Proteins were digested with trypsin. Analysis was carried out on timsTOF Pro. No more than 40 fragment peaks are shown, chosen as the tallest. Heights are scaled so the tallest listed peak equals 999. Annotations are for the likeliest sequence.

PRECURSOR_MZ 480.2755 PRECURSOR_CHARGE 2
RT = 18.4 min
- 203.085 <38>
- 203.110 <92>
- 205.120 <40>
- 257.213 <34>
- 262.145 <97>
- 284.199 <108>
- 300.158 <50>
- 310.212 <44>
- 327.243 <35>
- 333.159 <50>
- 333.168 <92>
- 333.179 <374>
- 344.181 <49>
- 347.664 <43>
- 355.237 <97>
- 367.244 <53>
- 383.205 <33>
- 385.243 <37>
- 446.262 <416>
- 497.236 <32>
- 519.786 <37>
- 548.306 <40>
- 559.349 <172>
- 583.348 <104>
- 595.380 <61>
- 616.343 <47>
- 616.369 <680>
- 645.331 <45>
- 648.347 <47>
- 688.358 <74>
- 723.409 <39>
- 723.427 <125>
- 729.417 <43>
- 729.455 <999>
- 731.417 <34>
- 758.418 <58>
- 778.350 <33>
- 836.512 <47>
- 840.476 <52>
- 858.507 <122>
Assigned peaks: y2 +DK (262.145) | y3 +A (333.179) | y4 +I (446.262) | y5 +L (559.349) | y6 +G (616.369) | y7 +L (729.455) | y8 +E (858.507) | b3 +TEL (344.181) | y8-H2O (840.476) | LGL internal (284.199) | ELG internal (300.158) | GLIA internal (355.237)
Best hit: TELGLIADK
How sure: 99%
Other contenders: none found
Chemical formula: C42H74N10O15; Error: +3.1 ppm; Matched intensity: 69%; Bonds covered: 7 of 8; Neutral mass: 958.536 Da; Residues the ladder does not order: D8-K9